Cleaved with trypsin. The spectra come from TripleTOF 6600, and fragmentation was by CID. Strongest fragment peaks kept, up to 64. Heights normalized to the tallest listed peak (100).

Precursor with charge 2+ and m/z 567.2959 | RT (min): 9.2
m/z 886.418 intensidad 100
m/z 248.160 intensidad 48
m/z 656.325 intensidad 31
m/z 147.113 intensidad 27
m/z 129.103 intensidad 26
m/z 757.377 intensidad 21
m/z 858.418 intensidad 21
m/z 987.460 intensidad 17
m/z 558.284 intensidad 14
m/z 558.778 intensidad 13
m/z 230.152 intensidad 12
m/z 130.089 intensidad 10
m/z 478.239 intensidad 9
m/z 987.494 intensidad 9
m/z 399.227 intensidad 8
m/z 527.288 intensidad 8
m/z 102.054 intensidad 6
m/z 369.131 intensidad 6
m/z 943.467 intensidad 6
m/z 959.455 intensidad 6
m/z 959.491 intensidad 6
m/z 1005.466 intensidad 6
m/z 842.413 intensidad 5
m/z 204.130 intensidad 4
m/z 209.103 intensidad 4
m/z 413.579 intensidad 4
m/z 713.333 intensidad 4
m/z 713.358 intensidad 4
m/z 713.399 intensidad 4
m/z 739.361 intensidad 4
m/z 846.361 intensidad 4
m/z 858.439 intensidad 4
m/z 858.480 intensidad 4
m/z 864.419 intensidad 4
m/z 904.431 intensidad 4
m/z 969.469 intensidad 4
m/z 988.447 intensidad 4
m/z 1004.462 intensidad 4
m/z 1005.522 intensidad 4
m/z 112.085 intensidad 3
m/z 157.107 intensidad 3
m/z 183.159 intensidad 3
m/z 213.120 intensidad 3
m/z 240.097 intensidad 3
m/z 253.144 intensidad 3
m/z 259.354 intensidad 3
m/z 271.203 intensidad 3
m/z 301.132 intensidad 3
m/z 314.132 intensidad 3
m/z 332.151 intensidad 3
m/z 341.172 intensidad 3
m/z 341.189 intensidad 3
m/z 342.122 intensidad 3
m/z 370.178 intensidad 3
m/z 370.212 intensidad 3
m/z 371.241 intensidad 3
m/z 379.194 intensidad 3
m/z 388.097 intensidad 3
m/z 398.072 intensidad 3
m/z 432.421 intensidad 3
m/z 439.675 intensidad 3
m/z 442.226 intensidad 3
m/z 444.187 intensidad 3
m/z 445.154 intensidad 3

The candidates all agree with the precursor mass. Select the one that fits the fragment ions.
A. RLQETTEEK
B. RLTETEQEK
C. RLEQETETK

Choice C (RLEQETETK). Number of matched b and y ions: 4 for A, 4 for B and 9 for C.

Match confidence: 0.99
What each peak is: 147.113 = y1; 248.160 = y2; 478.239 = y4; 399.227 = b3; 527.288 = b4; 656.325 = b5; 757.377 = b6; 379.194 = b6++; 886.418 = b7; 987.460 = b8; 129.103 = y1-H2O; 130.089 = y1-NH3; 230.152 = y2-H2O; 846.361 = y7-H2O; 959.455 = y8-H2O; 739.361 = b6-H2O; 969.469 = b8-H2O; 371.241 = a3; 858.418 = a7; 558.284 = precursor-H2O++; 558.778 = precursor-NH3++; 102.054 = immonium E; 112.085 = immonium R-NH3